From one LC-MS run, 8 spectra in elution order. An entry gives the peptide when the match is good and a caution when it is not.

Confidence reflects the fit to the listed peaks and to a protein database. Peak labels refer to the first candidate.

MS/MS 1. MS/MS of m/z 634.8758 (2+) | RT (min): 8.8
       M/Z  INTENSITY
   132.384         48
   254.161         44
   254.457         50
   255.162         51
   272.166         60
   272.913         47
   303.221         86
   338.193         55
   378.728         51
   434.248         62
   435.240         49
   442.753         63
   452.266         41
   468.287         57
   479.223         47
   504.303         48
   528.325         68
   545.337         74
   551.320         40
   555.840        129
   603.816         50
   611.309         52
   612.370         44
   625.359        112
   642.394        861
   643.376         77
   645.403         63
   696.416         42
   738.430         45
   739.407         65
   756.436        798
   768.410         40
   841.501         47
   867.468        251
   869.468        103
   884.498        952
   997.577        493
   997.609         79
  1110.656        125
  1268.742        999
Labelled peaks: 545.337 y4, 642.394 y5 +P, 756.436 y6 +N, 378.728 y6(2+), 884.498 y7 +Q, 442.753 y7(2+), 997.577 y8 +I, 1110.656 y9 +L, 555.840 y9(2+), 625.359 y5-NH3, 738.430 y6-H2O, 739.407 y6-NH3, 867.468 y7-NH3, 1268.742 p
Candidate sequences:
#1 GTLIQNPLEKR | secure

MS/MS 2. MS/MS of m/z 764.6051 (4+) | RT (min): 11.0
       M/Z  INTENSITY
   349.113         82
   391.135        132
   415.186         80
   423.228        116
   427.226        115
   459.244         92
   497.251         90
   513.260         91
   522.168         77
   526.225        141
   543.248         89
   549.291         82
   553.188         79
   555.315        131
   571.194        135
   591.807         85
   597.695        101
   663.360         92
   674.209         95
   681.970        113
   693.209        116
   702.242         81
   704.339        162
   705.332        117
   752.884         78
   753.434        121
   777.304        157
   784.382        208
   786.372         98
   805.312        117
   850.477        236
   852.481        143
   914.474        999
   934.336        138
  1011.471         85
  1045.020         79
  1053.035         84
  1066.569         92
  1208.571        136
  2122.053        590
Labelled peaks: 704.339 y6, 914.474 y8 +PL, 784.382 y14(2+), 2122.053 y19, 391.135 b4, 805.312 b8, 934.336 b9 +E, 850.477 y8-CH4SO, 513.260 y9-NH3(2+), 1053.035 y19-NH3(2+), 674.209 b7-H2O, 415.186 internal-EDGL, 555.315 internal-PTIDK
Candidate sequences:
#1 GM(+15.99)ADEDGLEPTIDKPPEDSQPLEM(+15.99)VGPR | uncertain

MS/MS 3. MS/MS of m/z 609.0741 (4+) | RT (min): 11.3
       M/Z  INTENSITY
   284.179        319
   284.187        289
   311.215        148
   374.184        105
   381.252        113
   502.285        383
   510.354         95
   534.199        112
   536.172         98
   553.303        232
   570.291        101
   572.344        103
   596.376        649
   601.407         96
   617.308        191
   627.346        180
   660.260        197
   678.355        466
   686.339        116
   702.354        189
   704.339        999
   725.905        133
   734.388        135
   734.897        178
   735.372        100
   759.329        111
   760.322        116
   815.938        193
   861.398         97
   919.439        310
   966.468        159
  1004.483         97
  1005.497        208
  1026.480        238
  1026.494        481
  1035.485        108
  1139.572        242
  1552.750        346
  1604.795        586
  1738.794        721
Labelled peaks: 502.285 y4, 617.308 y5 +D, 704.339 y6 +S, 966.468 y8 +YV, 1552.750 y13, 1738.794 y15 +AD, 919.439 y16(2+) +V, 1004.483 y18(2+) +GI, 702.354 y19(3+) +P, 596.376 b6, 734.388 b14(2+), 815.938 b15(2+) +Y, 686.339 y6-H2O, 861.398 y15-NH3(2+), 381.252 internal-LPGI, 553.303 internal-PGIVAD
Candidate sequences:
#1 SKLPGIVADSRDDLYVSDAFHK | probable

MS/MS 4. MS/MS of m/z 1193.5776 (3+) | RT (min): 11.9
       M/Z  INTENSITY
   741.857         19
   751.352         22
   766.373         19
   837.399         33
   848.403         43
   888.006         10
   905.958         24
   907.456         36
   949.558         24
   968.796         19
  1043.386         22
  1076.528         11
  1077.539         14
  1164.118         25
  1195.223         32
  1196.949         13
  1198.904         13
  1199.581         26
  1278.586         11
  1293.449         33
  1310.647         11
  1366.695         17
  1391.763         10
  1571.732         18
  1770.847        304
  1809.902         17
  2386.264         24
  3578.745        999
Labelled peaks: 751.352 y7, 848.403 y8 +P, 837.399 y16(2+), 1770.847 y17 +P, 1199.581 y22(2+), 766.373 b7-NH3, 3578.745 p
Candidate sequences:
#1 TLDPENLGQGGVQKEEIPPADISDQVPGTESETK | uncertain

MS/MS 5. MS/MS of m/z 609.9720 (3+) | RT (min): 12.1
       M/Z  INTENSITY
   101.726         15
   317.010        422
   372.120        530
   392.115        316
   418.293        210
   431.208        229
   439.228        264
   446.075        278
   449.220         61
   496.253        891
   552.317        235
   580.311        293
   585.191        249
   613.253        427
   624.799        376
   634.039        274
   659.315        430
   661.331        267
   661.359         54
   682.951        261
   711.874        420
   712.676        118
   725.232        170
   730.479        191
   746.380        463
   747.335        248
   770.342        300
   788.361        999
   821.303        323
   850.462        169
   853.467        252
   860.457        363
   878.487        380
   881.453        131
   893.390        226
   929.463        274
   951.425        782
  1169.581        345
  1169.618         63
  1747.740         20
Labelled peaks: 496.253 y4, 659.315 y5 +Y, 788.361 y6 +E, 951.425 y7 +Y, 624.799 y10(2+) +PSL, 580.311 b5, 1169.581 b10, 770.342 y6-H2O, 449.220 b4-H2O, 746.380 b7-H2O, 552.317 a5
Candidate sequences:
#1 ELSHLPSLYEYSAYR | probable

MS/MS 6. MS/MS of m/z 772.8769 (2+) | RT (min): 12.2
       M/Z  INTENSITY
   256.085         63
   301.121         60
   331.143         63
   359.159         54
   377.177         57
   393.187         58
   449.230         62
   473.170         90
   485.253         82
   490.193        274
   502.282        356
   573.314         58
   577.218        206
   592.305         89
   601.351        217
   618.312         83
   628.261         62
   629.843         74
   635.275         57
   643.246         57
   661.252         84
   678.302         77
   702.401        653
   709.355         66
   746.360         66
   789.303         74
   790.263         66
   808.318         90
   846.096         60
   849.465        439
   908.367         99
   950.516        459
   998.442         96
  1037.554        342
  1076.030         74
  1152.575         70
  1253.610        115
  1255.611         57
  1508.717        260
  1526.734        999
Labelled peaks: 502.282 y4, 601.351 y5 +V, 702.401 y6 +T, 849.465 y7 +F, 950.516 y8 +T, 1037.554 y9 +S, 1152.575 y10 +D, 1253.610 y11 +T, 485.253 y4-NH3, 618.312 y11-H2O(2+), 490.193 b4-H2O
Candidate sequences:
#1 QYTDSTFTVPVMR | secure

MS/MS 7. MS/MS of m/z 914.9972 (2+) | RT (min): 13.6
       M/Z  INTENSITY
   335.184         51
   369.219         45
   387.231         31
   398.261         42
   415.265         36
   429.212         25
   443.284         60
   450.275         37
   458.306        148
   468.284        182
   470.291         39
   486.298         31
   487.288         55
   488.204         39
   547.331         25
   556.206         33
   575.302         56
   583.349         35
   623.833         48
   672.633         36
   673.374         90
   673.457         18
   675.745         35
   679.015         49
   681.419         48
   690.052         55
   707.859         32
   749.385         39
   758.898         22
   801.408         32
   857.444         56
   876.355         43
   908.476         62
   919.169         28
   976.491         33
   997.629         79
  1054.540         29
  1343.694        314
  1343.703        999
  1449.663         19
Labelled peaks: 908.476 y8, 575.302 y11(2+) +PGS, 623.833 y12(2+) +P, 1343.694 y13 +P, 707.859 y14(2+) +A, 415.265 b4, 486.298 b5 +A, 583.349 b6 +P, 749.385 y15-H2O(2+), 468.284 b5-H2O
Candidate sequences:
#1 LTVTAPPPGSSGFLSIER | probable

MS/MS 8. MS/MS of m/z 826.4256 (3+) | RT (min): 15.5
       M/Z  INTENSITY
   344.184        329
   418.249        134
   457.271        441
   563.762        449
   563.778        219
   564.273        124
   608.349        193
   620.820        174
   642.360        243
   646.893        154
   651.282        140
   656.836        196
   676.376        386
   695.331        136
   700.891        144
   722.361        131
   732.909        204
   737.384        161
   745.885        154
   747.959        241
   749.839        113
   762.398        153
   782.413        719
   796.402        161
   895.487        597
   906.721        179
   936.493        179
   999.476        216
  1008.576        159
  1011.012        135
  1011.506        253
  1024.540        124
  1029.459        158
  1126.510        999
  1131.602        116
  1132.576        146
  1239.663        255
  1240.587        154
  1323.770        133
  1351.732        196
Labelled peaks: 1029.459 y9, 1126.510 y10 +P, 563.762 y10(2+), 1011.012 y19(2+), 344.184 b3 +TLE, 457.271 b4 +I, 1351.732 b13, 676.376 b13(2+), 782.413 b15(2+) +PD, 1011.506 y19(2+) 13C
Candidate sequences:
#1 TLEIPGKSDPSIIPDGDFSSFVR | uncertain

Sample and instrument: The protein sample was treated with trypsin for digestion.